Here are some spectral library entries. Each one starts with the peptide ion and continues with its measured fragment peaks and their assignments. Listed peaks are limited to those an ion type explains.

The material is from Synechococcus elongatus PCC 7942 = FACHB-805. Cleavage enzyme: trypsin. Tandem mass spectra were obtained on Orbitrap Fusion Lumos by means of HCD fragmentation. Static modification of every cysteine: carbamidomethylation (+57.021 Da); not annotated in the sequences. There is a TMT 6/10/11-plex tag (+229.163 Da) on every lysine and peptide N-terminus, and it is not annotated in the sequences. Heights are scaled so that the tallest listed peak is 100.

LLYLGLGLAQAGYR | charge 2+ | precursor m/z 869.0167
112.087(4) = imm. R-NH3
136.076(13) = imm. Y
158.093(7) = y1-NH3
171.113(3) = internal-LG
175.119(28) = y1
200.103(6) = internal-AQ
228.135(3) = internal-GLG
230.171(100) = tag ion
315.260(44) = a1
321.156(7) = y2-NH3
343.255(79) = b1
378.178(7) = y3-NH3
395.204(4) = y3
428.344(12) = a2
449.215(8) = y4-NH3
456.339(62) = b2
466.241(8) = y4
577.275(3) = y5-NH3
591.407(11) = a3
594.297(3) = y5
619.402(41) = b3
665.337(6) = y6
704.492(4) = a4
732.486(18) = b4
778.422(3) = y7
789.512(20) = b5
835.442(17) = y8
874.597(3) = a6
902.591(10) = b6
948.525(7) = y9
959.612(23) = b7
1005.548(44) = y10
1072.697(9) = b8
1118.631(30) = y11
1143.734(8) = b9
1271.787(3) = b10
1281.695(40) = y12
1394.778(36) = y13
Confidence in the match: 99%